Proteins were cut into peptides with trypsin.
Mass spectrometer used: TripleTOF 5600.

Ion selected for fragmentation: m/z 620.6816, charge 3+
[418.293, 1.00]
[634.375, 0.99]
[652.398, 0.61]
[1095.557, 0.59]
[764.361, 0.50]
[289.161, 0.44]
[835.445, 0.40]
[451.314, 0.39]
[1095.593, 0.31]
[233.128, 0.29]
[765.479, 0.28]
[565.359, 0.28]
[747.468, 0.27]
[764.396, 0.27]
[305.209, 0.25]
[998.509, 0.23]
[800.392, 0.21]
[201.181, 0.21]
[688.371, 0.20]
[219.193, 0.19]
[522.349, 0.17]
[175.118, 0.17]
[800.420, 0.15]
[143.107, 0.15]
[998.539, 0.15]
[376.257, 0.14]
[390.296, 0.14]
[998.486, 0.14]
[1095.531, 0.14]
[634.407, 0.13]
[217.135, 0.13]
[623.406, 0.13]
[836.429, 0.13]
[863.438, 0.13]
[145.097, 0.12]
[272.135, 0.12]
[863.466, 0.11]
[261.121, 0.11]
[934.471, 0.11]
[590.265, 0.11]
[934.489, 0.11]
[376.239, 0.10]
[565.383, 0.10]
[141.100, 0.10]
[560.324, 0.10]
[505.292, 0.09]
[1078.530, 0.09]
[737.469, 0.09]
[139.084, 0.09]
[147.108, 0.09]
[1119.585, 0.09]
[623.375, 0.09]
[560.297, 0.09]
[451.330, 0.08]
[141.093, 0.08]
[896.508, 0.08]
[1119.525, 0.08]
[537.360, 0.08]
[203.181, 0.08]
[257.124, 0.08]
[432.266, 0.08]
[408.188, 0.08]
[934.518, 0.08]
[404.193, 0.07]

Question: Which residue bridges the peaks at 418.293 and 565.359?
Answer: With a residue mass of 147.068, phenylalanine (F) matches the gap of 147.066.

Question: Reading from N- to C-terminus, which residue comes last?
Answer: Arginine, R.

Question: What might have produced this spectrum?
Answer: (+304.21)-LFSLPAQPLWNNR (confidence 98%)

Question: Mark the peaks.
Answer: 418.29: b1, 634.38: b3-H2O, 652.40: b3, 1095.56: y9, 289.16: y2, 765.48: b4, 565.36: b2, 747.47: b4-H2O, 305.21: tag ion, 998.51: y8, 175.12: y1, 390.30: a1, 272.14: y2-NH3, 1078.53: y9-NH3, 537.36: a2